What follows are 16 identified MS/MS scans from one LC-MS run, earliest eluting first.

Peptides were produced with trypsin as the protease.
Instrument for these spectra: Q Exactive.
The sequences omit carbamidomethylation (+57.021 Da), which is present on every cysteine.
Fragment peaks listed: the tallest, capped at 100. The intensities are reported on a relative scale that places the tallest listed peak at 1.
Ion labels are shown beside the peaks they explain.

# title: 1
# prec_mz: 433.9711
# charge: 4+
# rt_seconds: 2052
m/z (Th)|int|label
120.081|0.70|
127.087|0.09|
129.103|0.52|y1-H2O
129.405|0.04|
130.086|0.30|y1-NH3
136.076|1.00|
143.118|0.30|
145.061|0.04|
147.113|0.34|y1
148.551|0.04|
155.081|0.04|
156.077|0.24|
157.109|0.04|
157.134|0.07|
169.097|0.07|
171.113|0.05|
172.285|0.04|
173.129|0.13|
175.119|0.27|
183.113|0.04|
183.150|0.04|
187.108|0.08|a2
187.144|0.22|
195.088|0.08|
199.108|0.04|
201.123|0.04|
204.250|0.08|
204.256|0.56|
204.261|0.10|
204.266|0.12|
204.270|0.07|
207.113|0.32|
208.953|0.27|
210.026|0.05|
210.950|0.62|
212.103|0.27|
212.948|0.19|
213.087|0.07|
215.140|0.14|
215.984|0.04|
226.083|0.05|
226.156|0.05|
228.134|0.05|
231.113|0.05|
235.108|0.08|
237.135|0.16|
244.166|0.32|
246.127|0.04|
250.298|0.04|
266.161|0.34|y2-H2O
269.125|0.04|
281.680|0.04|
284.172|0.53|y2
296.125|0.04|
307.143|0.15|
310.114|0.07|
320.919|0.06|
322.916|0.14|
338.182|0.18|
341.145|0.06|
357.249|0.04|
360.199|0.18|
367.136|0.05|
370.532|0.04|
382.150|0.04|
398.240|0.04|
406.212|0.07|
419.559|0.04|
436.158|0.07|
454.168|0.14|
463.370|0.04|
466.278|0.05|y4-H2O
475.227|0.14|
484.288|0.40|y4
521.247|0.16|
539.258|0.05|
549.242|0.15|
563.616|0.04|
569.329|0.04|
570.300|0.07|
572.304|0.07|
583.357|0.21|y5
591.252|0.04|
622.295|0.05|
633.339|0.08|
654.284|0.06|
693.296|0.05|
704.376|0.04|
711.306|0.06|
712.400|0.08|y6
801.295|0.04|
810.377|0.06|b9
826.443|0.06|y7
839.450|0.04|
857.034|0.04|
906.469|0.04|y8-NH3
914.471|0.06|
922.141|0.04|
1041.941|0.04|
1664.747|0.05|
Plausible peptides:
  VDGHGSISGPNEVTVHK (90%)

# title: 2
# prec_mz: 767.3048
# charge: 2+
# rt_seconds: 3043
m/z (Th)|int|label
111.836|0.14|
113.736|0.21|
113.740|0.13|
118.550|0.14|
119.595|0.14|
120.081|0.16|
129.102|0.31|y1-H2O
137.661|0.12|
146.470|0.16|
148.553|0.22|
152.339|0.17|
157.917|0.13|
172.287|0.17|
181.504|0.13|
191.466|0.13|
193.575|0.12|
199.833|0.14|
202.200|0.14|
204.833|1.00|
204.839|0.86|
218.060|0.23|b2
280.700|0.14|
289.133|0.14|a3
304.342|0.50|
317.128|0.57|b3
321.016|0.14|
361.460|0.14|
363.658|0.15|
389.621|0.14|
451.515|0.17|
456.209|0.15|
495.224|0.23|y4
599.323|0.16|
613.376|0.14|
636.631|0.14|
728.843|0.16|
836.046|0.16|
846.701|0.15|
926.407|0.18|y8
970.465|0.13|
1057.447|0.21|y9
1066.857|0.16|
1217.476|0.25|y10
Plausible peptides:
  CGVCMASCLTCSK (90%)

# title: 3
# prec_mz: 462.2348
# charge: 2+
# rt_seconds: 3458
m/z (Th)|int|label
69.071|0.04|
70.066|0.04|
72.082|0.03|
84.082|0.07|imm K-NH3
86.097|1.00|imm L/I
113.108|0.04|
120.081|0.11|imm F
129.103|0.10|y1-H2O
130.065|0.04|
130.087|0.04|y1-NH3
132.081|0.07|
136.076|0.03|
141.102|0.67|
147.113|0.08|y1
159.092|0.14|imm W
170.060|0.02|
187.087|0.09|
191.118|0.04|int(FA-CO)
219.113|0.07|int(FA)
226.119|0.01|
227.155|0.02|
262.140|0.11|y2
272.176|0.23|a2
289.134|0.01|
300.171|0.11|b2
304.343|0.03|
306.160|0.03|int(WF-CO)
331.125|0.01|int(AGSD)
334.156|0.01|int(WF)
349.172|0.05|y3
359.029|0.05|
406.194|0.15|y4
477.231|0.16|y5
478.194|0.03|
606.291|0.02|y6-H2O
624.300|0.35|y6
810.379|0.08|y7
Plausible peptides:
  IWFAGSDK (99%)

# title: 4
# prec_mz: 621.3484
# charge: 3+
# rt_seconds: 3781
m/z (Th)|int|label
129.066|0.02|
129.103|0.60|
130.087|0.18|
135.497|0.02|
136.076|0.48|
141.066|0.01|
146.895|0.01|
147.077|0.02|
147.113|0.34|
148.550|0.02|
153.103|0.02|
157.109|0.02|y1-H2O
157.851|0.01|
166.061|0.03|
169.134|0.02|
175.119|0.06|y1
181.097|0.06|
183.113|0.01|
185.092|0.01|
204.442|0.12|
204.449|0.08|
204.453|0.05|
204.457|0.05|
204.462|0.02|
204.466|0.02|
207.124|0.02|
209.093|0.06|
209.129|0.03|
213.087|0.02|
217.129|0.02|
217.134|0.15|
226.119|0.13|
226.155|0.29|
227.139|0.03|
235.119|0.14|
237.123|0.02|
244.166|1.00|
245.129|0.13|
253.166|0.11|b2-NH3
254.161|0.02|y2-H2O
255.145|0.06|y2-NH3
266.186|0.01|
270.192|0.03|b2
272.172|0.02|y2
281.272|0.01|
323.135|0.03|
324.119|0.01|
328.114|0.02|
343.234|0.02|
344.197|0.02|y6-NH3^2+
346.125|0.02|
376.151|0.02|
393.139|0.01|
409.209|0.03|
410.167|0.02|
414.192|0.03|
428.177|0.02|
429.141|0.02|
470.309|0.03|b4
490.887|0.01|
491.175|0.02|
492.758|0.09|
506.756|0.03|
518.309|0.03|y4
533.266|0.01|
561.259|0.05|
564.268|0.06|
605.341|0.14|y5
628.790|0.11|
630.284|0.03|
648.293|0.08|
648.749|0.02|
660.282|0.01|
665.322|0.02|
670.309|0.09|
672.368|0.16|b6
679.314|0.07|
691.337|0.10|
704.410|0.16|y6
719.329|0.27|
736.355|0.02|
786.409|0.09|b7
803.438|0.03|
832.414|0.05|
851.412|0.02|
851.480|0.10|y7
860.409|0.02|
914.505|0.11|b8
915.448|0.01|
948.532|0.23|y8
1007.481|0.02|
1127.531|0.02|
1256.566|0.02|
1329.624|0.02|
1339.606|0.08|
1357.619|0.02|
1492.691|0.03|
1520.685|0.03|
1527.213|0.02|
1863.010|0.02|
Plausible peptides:
  LRVTSDNKPFVSFVPR (99%)

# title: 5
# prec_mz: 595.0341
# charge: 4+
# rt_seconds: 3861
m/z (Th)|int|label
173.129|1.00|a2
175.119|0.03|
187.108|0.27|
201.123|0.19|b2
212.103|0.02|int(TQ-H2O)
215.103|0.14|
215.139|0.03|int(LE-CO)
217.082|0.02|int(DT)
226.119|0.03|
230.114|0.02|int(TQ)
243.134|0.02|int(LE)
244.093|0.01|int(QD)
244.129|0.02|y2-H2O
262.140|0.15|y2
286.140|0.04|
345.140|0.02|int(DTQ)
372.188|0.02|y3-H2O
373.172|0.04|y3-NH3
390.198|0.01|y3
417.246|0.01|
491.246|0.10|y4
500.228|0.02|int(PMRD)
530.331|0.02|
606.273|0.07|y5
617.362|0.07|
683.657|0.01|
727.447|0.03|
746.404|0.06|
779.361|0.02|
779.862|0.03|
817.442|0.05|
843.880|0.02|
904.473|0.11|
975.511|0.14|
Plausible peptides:
  SLEPMRDLIRDECGVDTQDK (90%)
Another precursor seems to contribute: DVASAESLLER, charge 2, m/z 595.31; its peaks: y1 175.119, b2 215.103, b3 286.140, y3 417.246, y4 530.331, y5 617.362, y6 746.404, y7 817.442, y8 904.473, y9 975.511

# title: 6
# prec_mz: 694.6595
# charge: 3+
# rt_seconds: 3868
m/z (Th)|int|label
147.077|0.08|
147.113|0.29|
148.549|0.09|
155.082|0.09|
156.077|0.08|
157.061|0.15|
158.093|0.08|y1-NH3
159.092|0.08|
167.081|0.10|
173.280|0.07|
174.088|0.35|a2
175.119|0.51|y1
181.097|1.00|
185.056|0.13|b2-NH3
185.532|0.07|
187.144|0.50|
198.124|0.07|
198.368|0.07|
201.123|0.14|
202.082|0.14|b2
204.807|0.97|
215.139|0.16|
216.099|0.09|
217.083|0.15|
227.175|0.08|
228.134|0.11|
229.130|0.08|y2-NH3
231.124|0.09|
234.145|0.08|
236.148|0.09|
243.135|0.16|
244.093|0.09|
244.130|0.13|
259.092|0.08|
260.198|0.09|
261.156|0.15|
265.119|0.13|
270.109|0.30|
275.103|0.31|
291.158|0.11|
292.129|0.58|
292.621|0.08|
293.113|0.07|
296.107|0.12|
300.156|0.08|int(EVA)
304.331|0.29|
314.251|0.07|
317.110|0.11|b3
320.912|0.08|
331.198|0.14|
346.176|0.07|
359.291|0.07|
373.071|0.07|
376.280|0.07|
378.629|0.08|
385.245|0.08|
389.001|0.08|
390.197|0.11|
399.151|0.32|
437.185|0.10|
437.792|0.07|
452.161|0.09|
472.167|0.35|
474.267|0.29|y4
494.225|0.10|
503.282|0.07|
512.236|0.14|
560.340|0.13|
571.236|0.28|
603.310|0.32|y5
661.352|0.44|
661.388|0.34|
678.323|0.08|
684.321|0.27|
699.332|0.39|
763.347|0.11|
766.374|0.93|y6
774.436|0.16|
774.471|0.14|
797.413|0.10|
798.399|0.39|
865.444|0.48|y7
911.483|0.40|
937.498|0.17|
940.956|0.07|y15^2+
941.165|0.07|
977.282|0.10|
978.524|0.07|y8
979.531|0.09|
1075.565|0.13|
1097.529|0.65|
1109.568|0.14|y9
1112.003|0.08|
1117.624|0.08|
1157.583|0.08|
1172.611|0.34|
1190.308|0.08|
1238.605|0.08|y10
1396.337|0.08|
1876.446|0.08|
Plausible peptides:
  NSDFDKHEMLVYEEVAR (99%)

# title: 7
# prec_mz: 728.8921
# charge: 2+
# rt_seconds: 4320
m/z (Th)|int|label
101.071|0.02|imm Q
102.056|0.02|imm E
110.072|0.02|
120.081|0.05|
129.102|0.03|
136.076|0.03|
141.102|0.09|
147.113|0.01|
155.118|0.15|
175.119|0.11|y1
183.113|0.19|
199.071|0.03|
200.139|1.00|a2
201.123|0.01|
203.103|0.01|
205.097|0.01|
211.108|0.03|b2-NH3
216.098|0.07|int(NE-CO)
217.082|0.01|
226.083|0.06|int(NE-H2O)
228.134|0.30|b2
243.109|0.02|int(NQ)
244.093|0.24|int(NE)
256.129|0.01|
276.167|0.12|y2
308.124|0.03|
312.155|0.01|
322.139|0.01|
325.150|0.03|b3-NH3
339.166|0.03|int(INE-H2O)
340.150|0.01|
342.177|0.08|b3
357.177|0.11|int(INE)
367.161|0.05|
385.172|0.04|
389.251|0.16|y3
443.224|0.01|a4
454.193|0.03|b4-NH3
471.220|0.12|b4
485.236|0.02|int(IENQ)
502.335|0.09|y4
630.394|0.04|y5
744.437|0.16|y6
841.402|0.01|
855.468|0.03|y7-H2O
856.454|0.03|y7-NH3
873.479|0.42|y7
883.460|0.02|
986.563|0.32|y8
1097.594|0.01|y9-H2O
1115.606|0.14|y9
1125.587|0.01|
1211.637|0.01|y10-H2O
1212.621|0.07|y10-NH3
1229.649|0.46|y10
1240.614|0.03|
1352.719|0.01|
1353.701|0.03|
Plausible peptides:
  NINEIENQILTR (99%)

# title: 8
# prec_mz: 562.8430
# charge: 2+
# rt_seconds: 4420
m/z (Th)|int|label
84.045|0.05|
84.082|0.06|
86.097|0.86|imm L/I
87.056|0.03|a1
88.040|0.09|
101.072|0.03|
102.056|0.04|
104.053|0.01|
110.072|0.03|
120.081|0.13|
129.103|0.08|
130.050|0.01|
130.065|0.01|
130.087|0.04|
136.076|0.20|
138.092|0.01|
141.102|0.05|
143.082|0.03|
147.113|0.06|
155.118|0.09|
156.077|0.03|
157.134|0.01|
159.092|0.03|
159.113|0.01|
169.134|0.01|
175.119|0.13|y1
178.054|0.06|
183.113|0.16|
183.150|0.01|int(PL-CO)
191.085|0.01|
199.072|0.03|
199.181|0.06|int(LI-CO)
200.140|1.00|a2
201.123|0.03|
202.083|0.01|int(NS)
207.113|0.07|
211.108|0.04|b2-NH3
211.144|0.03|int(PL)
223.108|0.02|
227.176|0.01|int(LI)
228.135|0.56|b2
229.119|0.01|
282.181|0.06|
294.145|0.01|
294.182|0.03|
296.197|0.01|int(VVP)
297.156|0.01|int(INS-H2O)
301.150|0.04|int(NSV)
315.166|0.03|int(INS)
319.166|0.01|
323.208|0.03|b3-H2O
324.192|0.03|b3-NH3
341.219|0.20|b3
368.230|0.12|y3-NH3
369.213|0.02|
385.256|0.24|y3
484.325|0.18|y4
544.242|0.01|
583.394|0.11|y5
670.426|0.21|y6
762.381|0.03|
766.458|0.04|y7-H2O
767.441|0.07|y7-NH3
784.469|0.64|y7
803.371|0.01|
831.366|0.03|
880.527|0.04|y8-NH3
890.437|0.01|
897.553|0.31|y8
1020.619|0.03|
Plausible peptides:
  NLINSVVPLR (99%)

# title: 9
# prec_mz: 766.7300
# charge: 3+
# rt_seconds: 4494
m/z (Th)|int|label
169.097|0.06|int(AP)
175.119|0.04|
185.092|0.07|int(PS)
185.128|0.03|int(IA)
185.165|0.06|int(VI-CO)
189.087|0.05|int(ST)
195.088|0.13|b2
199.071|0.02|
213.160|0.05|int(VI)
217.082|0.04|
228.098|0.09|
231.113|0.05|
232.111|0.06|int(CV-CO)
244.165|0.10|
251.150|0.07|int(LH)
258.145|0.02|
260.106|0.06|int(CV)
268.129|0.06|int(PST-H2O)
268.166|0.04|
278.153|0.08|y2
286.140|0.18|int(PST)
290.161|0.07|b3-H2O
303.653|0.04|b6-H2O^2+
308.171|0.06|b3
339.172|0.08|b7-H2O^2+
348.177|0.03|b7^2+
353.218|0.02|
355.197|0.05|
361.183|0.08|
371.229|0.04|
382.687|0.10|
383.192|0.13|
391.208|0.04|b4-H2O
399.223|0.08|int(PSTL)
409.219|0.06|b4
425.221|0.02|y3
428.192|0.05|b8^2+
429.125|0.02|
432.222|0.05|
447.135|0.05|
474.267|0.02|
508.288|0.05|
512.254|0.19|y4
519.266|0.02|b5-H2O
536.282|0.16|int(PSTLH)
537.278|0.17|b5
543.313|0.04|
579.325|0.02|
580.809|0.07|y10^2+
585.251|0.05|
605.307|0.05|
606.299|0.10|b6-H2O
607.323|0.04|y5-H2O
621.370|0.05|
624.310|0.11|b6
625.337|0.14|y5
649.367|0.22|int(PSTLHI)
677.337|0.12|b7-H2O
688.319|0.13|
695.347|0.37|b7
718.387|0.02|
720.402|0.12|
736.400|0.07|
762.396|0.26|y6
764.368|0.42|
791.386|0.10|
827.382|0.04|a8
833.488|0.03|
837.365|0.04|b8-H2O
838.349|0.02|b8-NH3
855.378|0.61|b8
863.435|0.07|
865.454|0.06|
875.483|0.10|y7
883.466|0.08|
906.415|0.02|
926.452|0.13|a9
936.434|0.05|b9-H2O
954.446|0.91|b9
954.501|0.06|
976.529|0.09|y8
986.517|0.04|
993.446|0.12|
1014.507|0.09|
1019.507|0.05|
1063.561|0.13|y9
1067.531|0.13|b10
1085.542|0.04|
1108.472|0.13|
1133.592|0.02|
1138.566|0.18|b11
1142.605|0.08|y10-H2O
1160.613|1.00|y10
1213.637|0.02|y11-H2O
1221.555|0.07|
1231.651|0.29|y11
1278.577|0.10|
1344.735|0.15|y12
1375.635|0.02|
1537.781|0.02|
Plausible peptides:
  HGLTQSACVIAPSTLHISFMK (99%)

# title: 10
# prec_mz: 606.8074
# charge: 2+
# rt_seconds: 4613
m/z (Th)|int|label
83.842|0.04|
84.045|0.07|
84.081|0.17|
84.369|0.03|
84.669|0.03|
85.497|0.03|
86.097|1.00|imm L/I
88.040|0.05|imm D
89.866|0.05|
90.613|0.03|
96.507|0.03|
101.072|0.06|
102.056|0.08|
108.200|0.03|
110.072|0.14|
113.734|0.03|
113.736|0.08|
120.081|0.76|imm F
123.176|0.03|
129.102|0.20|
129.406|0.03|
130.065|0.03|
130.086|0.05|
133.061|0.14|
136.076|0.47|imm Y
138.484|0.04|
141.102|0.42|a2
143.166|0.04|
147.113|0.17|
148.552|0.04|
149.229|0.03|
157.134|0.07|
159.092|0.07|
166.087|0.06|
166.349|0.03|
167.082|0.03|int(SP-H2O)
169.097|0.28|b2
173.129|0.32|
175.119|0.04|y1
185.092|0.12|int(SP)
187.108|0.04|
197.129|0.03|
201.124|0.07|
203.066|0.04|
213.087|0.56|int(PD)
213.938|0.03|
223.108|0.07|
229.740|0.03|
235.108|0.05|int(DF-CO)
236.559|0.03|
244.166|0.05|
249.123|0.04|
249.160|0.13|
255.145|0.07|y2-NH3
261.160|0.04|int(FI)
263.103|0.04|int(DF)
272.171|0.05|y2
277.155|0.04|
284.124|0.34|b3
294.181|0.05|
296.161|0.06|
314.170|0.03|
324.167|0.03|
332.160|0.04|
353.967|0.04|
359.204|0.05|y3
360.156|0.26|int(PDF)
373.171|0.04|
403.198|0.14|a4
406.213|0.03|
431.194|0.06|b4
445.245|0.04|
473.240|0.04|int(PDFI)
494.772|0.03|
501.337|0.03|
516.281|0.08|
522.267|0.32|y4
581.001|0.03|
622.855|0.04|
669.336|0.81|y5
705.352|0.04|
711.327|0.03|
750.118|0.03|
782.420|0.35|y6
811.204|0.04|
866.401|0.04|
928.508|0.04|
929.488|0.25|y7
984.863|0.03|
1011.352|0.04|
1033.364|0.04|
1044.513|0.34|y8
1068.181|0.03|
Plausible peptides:
  APDFIFYSPR (99%)

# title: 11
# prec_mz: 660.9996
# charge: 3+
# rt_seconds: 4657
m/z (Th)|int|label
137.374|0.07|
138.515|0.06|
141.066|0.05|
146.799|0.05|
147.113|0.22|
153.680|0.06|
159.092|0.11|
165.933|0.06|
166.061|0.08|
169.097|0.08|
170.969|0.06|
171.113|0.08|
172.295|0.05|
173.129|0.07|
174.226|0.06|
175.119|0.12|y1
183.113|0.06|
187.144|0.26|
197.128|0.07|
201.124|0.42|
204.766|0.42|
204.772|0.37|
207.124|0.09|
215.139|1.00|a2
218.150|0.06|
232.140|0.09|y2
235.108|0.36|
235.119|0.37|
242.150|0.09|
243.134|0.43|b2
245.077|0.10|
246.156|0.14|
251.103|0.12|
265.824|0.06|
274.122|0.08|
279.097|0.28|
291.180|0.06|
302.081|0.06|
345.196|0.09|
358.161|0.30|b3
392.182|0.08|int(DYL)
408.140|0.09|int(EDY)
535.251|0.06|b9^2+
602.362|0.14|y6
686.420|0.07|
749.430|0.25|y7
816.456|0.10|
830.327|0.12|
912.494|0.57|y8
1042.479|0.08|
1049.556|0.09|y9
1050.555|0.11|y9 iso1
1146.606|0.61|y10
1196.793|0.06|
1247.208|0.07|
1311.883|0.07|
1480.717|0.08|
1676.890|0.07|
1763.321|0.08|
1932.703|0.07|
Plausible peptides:
  LEDYLSNPHYFGVTIGR (99%)

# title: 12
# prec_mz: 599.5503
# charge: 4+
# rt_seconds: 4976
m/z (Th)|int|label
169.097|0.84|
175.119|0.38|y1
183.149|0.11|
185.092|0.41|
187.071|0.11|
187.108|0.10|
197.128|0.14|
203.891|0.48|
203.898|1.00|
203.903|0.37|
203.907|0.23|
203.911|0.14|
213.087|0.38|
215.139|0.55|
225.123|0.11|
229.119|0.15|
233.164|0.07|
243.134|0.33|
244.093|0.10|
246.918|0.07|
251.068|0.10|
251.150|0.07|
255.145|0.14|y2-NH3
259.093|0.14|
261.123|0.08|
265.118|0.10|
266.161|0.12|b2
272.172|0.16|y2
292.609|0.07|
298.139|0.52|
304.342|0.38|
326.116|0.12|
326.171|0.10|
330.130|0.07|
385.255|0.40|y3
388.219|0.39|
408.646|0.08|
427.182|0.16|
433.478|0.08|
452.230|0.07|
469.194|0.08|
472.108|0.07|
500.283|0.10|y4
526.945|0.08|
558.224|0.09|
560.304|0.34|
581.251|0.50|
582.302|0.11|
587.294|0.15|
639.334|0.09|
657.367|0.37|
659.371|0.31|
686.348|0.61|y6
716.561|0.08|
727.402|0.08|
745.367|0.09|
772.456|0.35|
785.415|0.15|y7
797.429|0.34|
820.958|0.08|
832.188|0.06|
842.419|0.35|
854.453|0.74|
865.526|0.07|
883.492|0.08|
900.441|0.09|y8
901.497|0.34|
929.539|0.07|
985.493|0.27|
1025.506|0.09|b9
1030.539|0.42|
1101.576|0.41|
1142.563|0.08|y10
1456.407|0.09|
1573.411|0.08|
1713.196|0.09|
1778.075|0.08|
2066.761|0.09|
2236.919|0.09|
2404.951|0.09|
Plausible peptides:
  KHPDADTLFVEEIDVGEDLPR (90%)

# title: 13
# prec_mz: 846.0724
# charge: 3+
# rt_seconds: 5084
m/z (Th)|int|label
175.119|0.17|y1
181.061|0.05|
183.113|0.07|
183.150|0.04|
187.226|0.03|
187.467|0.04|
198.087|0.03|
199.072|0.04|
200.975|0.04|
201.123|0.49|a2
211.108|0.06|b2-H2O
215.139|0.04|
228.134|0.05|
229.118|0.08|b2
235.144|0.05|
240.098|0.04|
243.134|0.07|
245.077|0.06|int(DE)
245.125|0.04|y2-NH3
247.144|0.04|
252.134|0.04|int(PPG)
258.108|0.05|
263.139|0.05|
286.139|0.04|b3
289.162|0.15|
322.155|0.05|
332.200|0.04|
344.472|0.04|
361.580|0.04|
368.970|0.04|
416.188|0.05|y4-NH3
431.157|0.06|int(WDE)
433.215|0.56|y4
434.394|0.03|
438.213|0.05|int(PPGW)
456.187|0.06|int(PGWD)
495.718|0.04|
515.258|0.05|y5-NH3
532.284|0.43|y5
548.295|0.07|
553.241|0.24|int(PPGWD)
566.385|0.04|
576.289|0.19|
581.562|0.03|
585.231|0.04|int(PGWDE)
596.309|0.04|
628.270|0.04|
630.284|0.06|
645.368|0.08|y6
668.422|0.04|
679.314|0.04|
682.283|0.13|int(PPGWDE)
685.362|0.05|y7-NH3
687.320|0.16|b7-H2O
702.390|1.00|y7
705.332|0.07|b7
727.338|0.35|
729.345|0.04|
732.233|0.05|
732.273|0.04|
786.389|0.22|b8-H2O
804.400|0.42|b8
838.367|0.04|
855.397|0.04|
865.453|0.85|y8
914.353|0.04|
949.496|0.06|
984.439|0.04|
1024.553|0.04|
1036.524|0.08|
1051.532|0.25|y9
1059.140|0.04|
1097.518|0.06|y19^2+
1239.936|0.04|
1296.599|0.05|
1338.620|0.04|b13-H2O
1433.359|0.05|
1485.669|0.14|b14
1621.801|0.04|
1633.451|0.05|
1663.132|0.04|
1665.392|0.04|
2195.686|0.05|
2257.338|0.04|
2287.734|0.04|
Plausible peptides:
  EVGGPQHVPPGWDEWYGLVGNSR (99%)

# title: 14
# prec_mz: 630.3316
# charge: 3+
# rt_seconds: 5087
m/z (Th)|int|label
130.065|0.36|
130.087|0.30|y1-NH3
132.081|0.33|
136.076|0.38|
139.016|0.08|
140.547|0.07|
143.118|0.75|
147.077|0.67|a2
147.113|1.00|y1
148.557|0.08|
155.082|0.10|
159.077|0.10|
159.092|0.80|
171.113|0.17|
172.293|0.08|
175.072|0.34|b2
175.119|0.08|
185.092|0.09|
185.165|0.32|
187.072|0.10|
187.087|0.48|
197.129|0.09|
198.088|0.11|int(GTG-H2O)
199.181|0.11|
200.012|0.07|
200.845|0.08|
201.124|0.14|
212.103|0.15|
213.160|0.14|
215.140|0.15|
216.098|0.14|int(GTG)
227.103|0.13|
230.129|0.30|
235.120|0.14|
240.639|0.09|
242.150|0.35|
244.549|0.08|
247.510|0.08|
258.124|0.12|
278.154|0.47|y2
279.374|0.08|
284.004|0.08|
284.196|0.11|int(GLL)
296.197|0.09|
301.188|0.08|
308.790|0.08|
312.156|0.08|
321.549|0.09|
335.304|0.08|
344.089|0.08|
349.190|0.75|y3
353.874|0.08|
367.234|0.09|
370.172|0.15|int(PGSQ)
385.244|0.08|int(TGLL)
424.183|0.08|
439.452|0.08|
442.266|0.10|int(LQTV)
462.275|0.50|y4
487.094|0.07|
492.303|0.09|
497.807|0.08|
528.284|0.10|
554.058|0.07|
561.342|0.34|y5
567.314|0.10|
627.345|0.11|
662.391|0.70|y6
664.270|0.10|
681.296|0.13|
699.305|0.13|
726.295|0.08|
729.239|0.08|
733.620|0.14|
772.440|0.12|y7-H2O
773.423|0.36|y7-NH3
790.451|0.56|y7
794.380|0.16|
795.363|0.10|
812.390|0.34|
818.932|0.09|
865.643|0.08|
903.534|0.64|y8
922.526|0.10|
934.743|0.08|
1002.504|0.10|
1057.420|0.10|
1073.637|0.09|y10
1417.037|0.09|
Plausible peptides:
  SSPGSQNGTGLLQTVIAMK (99%)

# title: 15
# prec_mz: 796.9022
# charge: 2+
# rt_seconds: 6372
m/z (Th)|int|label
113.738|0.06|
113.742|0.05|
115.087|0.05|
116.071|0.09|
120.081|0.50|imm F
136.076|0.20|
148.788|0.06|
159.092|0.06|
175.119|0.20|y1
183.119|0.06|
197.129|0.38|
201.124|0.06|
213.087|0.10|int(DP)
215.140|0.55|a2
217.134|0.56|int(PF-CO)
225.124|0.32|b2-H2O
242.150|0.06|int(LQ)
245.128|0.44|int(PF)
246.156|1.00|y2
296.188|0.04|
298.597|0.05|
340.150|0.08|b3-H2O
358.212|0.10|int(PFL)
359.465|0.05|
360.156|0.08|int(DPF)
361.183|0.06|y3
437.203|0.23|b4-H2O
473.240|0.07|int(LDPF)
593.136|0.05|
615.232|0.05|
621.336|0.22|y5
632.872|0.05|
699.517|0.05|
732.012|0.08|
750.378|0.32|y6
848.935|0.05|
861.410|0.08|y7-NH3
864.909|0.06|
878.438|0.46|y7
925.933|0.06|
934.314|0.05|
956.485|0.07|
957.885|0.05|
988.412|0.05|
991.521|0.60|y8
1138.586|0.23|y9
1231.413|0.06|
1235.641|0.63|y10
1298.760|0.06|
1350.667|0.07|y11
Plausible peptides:
  ELDPFLQELFDAR (99%)

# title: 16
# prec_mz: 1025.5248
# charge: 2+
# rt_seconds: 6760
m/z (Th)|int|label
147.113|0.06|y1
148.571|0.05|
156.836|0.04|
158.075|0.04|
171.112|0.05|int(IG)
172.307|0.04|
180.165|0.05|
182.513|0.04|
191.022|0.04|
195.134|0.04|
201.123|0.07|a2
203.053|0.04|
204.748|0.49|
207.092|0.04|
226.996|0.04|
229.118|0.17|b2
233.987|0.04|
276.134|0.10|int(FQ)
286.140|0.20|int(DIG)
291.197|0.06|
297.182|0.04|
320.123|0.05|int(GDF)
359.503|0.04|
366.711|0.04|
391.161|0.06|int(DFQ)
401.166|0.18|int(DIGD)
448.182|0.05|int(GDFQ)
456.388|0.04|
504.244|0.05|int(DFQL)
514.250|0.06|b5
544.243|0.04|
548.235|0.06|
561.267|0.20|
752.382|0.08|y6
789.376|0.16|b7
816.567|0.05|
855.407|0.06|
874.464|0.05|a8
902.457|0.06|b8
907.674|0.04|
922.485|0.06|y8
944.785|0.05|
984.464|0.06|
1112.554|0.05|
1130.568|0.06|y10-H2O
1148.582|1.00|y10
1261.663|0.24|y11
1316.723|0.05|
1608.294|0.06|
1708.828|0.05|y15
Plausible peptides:
  IDIGDFQLPEGLTDELFK (90%)